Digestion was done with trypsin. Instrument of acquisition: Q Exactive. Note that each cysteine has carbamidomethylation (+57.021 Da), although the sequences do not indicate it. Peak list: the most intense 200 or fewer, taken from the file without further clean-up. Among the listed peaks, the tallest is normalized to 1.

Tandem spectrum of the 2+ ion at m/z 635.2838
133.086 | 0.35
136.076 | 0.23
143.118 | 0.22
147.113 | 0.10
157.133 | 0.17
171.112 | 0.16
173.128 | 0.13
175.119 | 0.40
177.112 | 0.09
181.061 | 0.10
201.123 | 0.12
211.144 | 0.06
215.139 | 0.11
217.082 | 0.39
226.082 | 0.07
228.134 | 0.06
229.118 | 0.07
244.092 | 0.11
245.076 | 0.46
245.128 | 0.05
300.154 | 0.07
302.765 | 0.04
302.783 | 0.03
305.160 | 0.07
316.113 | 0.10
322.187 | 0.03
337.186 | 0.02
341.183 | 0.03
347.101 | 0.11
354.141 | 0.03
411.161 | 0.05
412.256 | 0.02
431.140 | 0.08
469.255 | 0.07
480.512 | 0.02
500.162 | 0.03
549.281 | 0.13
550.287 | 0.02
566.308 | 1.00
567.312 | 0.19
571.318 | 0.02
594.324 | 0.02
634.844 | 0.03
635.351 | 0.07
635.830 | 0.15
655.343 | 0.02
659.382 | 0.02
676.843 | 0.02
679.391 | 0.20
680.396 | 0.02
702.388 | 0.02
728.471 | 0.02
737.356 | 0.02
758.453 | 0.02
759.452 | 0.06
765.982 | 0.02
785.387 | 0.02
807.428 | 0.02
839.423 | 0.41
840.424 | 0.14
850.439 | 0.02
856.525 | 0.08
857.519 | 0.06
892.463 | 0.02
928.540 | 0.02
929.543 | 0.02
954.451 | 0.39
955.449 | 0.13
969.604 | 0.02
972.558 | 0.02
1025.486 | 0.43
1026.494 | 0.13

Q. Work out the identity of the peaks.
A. 566.308: y4 | 245.076: b2 | 1025.486: y8 | 839.423: y6 | 175.119: y1 | 217.082: a2 | 954.451: y7 | 679.391: y5 | 567.312: y4 13C | 840.424: y6 13C | 549.281: y4-NH3 | 1026.494: y8 13C | 955.449: y7 13C | 347.101: internal ADC | 316.113: b3 | 431.140: b4 | 469.255: y3 | 305.160: y2-NH3 | 211.144: internal IP | 245.128: internal PF | 322.187: y2 | 680.396: y5 13C | 550.287: y4-NH3 13C

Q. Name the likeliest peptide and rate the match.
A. N(+0.98)Q(+0.98)ADCIPFFR
Certainty: 99%

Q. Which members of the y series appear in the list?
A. y1, y2, y3, y4, y5, y6, y7 and y8.

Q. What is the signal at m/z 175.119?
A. Identity of m/z 175.119: y1 - the last residue (R), charge 1+.

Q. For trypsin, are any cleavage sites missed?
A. Missed sites: 0.